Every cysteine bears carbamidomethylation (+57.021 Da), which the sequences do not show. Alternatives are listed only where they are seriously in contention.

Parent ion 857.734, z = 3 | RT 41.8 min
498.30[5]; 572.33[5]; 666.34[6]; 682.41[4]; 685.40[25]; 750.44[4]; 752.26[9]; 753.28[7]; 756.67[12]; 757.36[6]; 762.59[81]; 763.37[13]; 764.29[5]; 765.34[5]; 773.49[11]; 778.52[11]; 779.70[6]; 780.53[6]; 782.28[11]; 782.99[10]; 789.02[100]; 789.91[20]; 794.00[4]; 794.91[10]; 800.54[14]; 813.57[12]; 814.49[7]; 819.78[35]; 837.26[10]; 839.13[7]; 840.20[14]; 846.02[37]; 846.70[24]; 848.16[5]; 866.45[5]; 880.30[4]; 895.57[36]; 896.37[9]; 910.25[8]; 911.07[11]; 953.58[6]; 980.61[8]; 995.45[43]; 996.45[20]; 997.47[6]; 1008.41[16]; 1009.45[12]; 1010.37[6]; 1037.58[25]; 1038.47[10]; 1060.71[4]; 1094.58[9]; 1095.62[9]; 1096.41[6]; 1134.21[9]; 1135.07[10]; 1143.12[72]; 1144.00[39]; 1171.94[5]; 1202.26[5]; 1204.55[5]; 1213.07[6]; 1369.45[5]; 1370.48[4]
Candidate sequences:
1. N[+0.9840]GNPNGGGLPHWPEYDQKEGYLK: 0.75
2. NGN[+0.9840]PNGGGLPHWPEYDQKEGYLK: 0.15
3. NGNPN[+0.9840]GGGLPHWPEYDQKEGYLK: 0.10
Positional isomers that this scan does not fully resolve.
From protein: Carboxylesterase 1D (Ces1d, Q8VCT4); Location: 504-526; Measured neutral mass: 2570.180 Da
Explained peaks for the first candidate: 572.33 y9++, 1369.45 y11+, 685.40 y11++, 778.52 y12++, 846.70 y13++, 895.57 y14++, 1094.58 y19++, 1143.12 y20++, 762.59 y20+++, 800.54 y21+++, 819.78 y22+++, 498.30 b5+, 782.28 b9+, 1213.07 b22++, 1134.21 y20-H2O++, 980.61 y16++ or y8+, 1037.58 y18++ or b19-H2O++, 1370.48 y11+ isotope

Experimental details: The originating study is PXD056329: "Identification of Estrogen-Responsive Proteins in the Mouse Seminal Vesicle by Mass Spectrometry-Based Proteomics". The sample originates from Mus musculus. Experimental condition: strain: CD-1; material: seminal vesicle; health: orchidectomized; treatment: vehicle (corn oil); time: 5 days daily injection, 24 h after last dose. Enzyme used for proteolysis: trypsin. MS instrument: LTQ Orbitrap Velos. MS2 resolution: low (0.5 m/z tolerance).